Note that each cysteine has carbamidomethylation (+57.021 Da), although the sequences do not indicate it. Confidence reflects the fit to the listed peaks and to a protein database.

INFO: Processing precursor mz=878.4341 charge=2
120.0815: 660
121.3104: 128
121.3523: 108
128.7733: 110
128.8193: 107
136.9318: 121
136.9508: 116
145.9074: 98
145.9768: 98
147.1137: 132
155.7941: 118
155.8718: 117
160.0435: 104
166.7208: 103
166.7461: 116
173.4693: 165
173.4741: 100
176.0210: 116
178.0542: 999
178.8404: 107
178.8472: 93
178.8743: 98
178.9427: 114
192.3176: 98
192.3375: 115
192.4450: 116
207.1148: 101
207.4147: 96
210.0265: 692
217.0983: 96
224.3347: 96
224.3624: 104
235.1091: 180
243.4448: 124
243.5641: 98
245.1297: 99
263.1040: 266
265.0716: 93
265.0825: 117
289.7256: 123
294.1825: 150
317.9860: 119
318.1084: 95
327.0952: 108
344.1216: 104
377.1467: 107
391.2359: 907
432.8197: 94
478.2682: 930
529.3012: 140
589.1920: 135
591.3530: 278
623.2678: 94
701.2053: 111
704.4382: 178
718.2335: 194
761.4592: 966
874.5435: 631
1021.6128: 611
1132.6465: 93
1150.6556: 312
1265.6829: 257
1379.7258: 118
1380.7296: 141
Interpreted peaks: 120.0815: immonium F; 147.1137: y1; 235.1091: a2; 245.1297: int. PF; 263.1040: b2; 294.1825: y2; 344.1216: int. DNN; 377.1467: b3; 391.2359: y3; 478.2682: y4; 589.1920: b5-17; 591.3530: y5; 704.4382: y6; 718.2335: b6-17; 761.4592: y7; 874.5435: y8; 1021.6128: y9; 1132.6465: y10-18; 1150.6556: y10; 1265.6829: y11; 1379.7258: y12; 1380.7296: y12 M+1
Match: FDNNDEFLGLISPFK
Estimated probability: 99%
Could also be: n/a
Modified residues: none
Theoretical neutral mass: 1754.8516 Da
Precursor error: +1.2 ppm
Share of listed intensity explained: 55%
Neutral mass: 1754.854 Da
Peptide ends: one end was not made by the enzyme

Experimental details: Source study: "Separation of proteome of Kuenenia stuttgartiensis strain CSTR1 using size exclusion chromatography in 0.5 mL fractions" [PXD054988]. Taxon: Candidatus Kuenenia stuttgartensis. Recorded for this sample: run type: fraction series; strain: CSTR1; material: cell extract; extract: size exclusion fraction F3 (0.5 mL); fraction: F3. The digest was prepared with trypsin. Instrument and fragmentation method: Orbitrap Fusion, HCD.